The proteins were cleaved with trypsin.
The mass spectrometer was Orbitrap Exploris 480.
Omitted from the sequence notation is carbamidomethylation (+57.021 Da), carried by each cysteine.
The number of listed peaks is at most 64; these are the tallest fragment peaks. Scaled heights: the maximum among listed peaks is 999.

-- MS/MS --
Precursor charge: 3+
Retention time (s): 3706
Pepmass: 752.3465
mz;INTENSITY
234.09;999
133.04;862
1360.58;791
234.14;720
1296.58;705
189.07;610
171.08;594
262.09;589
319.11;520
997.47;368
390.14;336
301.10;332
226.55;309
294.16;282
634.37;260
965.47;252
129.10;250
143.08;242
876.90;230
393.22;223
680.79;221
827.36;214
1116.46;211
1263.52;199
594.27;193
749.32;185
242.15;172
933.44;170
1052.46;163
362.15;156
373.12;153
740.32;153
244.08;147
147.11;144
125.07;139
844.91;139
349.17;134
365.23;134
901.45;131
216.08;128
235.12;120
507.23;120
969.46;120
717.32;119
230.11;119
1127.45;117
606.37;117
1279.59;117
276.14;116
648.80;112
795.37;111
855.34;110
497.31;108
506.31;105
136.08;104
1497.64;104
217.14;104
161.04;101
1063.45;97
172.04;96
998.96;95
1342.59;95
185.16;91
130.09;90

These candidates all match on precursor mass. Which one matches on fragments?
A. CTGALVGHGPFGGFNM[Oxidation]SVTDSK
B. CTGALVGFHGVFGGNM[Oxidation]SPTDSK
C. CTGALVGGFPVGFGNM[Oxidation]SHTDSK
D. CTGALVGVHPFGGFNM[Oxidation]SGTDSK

Choose D, CTGALVGVHPFGGFNM[Oxidation]SGTDSK. Matched b and y ions: 10 for A, 10 for B, 10 for C and 18 for D.

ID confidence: 0.99
Annotation: 129.10 y1-H2O | 130.09 y1-NH3 | 133.04 a1 | 147.11 y1 | 230.11 internal TGA | 234.09 a2 | 234.14 y2 | 235.12 internal HP | 242.15 internal GAL | 244.08 b2-H2O | 262.09 b2 | 294.16 internal GVH | 301.10 b3-H2O | 319.11 b3 | 349.17 y3 | 362.15 y7-H2O++ | 390.14 b4 | 393.22 internal VGVH | 507.23 y5 | 594.27 y6 | 680.79 y13++ | 740.32 y14-H2O++ | 749.32 y14++ | 795.37 y16-CH4SO++ | 827.36 y16++ | 876.90 y17++ | 901.45 y18-CH4SO++ | 933.44 y18++ | 965.47 y20-CH4SO++ | 997.47 y20++ | 1052.46 y11-CH4SO | 1116.46 y11 | 1263.52 y12 | 1296.58 y13-CH4SO | 1360.58 y13 | 1497.64 y14